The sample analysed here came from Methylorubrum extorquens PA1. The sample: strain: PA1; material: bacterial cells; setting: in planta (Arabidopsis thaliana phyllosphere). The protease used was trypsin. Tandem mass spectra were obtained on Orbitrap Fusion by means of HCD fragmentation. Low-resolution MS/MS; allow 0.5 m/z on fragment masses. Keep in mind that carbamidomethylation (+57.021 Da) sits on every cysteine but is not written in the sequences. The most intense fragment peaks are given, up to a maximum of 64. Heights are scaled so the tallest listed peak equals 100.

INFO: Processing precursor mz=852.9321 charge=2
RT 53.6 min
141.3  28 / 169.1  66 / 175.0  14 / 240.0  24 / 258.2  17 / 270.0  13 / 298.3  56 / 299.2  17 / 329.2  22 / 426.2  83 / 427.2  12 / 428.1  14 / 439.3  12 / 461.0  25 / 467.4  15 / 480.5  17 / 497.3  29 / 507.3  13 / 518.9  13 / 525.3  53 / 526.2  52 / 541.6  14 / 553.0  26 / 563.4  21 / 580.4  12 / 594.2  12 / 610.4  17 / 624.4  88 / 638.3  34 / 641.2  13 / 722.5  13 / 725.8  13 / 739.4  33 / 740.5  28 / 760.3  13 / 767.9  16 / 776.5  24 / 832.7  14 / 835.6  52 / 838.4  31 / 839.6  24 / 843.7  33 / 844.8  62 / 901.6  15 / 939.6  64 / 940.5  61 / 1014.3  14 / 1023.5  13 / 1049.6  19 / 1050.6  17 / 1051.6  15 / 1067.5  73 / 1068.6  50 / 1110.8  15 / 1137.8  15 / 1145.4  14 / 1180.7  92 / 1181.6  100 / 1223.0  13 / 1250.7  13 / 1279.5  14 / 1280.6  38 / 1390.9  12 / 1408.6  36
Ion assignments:
- y1, 175.0
- y5, 624.4
- y6, 739.4
- y7, 838.4
- y8, 939.6
- y9, 1067.5
- y10, 1180.7
- b2, 169.1
- b3, 298.3
- b4, 426.2
- b5, 525.3
- b6, 638.3
- y2-18, 258.2
- y9-18, 1049.6
- b5-18, 507.3
- a2, 141.3
- a5, 497.3
- a6, 610.4
- p-18^2, 843.7
- b4+i, 427.2
- y9+i, 1068.6
Top hit: PAEQVLQTVDYANTR (99%)
Modifications: none; Molecular formula: C73H117N21O26; Calculated mass: 1703.8479 Da; Precursor mass error: +1.0 ppm; Matched intensity: 48%; Backbone bonds with an ion: 10 of 14; Precursor neutral mass: 1703.850 Da; Peptide ends: one end was not made by the enzyme